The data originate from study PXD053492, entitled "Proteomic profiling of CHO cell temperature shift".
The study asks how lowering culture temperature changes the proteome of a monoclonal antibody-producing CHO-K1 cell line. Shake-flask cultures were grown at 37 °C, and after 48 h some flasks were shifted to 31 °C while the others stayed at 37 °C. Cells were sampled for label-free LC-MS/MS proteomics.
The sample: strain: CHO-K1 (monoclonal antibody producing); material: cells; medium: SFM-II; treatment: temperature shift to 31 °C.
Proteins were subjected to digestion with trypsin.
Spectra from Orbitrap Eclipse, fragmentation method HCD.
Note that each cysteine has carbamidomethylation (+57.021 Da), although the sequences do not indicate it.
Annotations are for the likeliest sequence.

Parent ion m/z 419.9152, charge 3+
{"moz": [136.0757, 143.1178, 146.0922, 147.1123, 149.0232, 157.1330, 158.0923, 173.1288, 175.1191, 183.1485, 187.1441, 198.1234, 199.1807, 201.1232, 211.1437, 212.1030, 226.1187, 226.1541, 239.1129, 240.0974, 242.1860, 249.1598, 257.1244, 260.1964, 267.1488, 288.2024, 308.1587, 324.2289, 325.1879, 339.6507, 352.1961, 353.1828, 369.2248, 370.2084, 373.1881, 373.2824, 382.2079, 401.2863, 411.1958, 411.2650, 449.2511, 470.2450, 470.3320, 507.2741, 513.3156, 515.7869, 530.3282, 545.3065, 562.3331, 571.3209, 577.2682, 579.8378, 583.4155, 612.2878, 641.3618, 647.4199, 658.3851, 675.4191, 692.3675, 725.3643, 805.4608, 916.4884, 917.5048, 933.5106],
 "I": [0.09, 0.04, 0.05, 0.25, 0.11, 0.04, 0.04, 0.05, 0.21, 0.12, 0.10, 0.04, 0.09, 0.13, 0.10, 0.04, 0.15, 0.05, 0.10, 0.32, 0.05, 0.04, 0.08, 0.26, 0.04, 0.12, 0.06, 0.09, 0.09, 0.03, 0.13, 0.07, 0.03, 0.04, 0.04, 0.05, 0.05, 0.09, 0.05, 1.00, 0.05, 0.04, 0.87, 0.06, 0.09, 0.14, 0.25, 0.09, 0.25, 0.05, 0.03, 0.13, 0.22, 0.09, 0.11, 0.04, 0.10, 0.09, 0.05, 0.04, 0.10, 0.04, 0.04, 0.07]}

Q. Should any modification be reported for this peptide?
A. No reportable modification.

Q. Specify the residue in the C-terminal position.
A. Residue: arginine (R).

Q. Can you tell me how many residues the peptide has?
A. Residues: 10.

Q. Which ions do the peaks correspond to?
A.
175.1191	y1
288.2024	y2
401.2863	y3
530.3282	y4
658.3851	y5
805.4608	y6
933.5106	y7
515.7869	y8^2
579.8378	y9^2
158.0923	y1-NH3
641.3618	y5-NH3
916.4884	y7-NH3
507.2741	y8-NH3^2
571.3209	y9-NH3^2
211.1437	b2-NH3
373.1881	internal PQF

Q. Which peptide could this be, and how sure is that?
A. VKPQFQEILR, probability 99%